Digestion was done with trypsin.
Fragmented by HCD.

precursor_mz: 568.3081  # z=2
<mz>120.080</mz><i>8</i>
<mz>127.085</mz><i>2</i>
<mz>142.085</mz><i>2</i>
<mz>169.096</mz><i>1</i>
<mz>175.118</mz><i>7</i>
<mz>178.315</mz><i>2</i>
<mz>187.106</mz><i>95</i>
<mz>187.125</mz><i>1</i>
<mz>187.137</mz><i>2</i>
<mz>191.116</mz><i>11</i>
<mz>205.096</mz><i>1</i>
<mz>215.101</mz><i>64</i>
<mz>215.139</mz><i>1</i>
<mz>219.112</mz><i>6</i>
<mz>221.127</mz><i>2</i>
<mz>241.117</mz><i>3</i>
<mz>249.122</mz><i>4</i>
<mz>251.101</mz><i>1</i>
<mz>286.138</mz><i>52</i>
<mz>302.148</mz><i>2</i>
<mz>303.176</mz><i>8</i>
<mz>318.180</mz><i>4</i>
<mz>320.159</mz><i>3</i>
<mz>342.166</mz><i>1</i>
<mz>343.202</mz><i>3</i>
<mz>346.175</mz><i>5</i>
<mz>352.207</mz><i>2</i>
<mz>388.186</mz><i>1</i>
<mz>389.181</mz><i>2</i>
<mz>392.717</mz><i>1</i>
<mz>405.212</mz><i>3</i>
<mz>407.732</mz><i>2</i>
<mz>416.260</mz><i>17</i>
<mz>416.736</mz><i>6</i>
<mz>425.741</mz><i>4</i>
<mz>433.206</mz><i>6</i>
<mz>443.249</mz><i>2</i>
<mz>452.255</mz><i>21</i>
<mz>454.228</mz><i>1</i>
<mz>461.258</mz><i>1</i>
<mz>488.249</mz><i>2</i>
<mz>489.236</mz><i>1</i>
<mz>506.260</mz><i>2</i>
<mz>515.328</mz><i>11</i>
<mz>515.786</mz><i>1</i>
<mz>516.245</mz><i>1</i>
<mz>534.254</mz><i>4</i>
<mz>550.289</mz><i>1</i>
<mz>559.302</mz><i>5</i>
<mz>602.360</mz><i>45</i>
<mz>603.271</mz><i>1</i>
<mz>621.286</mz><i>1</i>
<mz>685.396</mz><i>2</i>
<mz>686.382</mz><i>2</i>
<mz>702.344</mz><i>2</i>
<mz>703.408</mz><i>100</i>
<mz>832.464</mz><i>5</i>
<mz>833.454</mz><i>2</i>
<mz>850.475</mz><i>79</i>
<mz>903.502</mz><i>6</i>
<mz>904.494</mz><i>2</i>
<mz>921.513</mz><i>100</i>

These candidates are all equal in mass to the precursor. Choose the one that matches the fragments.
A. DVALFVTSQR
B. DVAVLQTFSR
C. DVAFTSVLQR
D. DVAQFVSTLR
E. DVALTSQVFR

Selected: C, DVAFTSVLQR. Number of matched b and y ions: 9 for A, 7 for B, 16 for C, 7 for D and 7 for E.

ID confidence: 0.99
Fragment ions: 921.513 -> y8 | 703.408 -> y6 | 187.106 -> a2 | 850.475 -> y7 | 215.101 -> b2 | 286.138 -> b3 | 602.360 -> y5 | 452.255 -> y8-H2O++ | 416.260 -> y3 | 191.116 -> internal AF-CO | 515.328 -> y4 | 120.080 -> F immonium | 303.176 -> y2 | 175.118 -> y1 | 903.502 -> y8-H2O | 416.736 -> y7-H2O++ | 219.112 -> internal AF | 433.206 -> b4 | 832.464 -> y7-H2O | 559.302 -> precursor-H2O++ | 425.741 -> y7++ | 318.180 -> internal VAF | 534.254 -> b5 | 249.122 -> internal FT | 320.159 -> internal AFT | 405.212 -> a4 | 343.202 -> y6-H2O++ | 685.396 -> y6-H2O | 506.260 -> a5 | 352.207 -> y6++ | 702.344 -> b7-H2O | 904.494 -> y8-NH3 | 221.127 -> internal FT-CO | 686.382 -> y6-NH3 | 302.148 -> internal AFT-H2O | 603.271 -> b6-H2O | 516.245 -> b5-H2O | 621.286 -> b6 | 461.258 -> y8++